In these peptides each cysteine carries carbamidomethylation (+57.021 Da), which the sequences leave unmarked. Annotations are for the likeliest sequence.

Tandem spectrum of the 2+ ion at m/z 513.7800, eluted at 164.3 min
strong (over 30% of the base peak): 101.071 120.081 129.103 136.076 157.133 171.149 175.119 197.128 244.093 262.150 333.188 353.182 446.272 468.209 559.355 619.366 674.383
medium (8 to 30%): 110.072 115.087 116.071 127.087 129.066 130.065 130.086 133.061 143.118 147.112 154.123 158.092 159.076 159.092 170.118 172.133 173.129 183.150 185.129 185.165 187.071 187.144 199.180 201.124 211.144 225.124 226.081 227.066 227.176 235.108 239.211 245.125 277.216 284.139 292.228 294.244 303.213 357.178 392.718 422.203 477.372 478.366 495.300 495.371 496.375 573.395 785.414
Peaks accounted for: {"175.12": "y1 +R", "262.15": "y2 +S", "333.19": "y3 +A", "446.27": "y4 +L", "559.36": "y5 +L", "674.38": "y6 +D", "225.12": "b2 +[Gln->pyro-Glu]-QI", "353.18": "b3 +Q", "468.21": "b4 +D", "158.09": "y1-NH3", "245.13": "y2-NH3", "785.41": "y7-NH3", "392.72": "y7-H2O^2+", "197.13": "a2", "157.13": "internal LA-CO", "159.08": "internal AS", "185.13": "internal LA", "199.18": "internal LL-CO", "227.18": "internal LL", "244.09": "internal QD", "357.18": "internal IQD", "101.07": "immonium Q"}
Peptide candidates:
1) [Gln->pyro-Glu]-QIQDLLASR, 0.90
Elemental formula: C44H75N13O15 | Explained intensity: 53% | Cleavages seen: 7 of 8 | Source protein: Transforming growth factor-beta receptor-associated protein 1 (TGFBRAP1, Q8WUH2) | Location: 316-324 | Species: Homo sapiens | Precursor neutral mass: 1025.545 Da

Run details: The origin of the sample is Homo sapiens. Recorded for this sample: material: peripheral blood mononuclear cells; treatment: untreated control; extract: nuclear proteins; method: Q Exactive LC-MS/MS. The digesting enzyme was trypsin. Fragmentation method: HCD.